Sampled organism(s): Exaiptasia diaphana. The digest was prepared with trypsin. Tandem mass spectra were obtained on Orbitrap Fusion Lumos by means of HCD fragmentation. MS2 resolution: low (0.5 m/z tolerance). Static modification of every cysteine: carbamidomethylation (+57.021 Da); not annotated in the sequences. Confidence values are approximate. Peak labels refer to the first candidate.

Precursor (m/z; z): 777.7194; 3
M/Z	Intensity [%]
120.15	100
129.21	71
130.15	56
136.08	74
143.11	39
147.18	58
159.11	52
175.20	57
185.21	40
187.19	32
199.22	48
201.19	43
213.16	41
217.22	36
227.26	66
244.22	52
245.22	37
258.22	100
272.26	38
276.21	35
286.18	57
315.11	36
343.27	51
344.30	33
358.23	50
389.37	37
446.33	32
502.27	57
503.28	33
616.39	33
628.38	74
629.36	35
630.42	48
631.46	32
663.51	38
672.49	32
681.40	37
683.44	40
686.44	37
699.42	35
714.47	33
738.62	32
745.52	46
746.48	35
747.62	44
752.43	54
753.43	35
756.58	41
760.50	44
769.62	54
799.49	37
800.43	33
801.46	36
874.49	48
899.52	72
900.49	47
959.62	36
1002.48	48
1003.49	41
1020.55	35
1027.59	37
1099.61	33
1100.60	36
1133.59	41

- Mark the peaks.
    120.15 immonium F
  136.08 immonium Y
  899.52 y7
  227.26 b2
  147.18 y1
  752.43 y6
  358.23 b3
  199.22 a2
  900.49 y7 isotope
  1027.59 y8
  681.40 y5
  389.37 y3
  276.21 y2
  714.47 b7

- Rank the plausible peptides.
  - LLMLVSGESGDTTQFAEYIEK (prob. 0.99)

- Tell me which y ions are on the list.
  y1, y2, y3, y5, y6, y7 and y8.

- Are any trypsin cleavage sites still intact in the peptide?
  Missed cleavages: none.

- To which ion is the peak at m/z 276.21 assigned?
  The m/z 276.21 peak is y2, meaning the last 2 residues (EK), charge 1+.

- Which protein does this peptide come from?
  Proteasome subunit beta (A0A913YV99), residues 42 to 62.